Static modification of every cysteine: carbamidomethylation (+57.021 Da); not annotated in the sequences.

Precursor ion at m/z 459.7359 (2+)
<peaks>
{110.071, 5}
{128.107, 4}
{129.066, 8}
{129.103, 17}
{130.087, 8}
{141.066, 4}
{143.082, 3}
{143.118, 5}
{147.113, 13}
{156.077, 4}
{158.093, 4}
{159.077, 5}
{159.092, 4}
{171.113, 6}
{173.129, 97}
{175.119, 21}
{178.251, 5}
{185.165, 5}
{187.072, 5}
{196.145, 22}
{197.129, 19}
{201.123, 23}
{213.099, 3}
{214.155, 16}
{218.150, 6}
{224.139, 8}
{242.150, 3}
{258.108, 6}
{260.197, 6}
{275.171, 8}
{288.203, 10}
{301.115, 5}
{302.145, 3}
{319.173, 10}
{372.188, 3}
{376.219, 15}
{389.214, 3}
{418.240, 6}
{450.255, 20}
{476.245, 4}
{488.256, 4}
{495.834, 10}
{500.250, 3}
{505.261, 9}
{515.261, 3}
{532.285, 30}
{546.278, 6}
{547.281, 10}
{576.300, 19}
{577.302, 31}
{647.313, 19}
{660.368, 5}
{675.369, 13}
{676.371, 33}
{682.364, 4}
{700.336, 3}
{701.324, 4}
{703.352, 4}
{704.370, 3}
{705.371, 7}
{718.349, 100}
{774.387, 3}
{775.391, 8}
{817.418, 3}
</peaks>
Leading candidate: TVADNVSGR
Match confidence: 99%
Other candidates: none found
Modified residues: none
Calculated monoisotopic mass: 917.4567 Da
Precursor mass error: +0.6 ppm
Measured neutral mass: 917.457 Da
Residues whose order the peaks leave open: S7-G8
Labelled peaks: 143.118 -> VA-28 internal, 158.093 -> y1-17, 159.077 -> AD-28 internal, 171.113 -> VA internal, 173.129 -> a2, 175.119 -> y1, 187.072 -> AD internal, 201.123 -> b2, 301.115 -> ADN internal, 302.145 -> y3-17, 319.173 -> y3, 418.240 -> y4, 515.261 -> y5-17, 532.285 -> y5, 647.313 -> y6, 700.336 -> y7-18, 701.324 -> y7-17, 718.349 -> y7, 817.418 -> y8

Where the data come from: The sample was taken from Moorella thermoacetica ATCC 39073. Conditions of this sample: strain: ATCC 39073. The digest was prepared with trypsin. Precursors were fragmented using HCD; instrument: Orbitrap Fusion Lumos.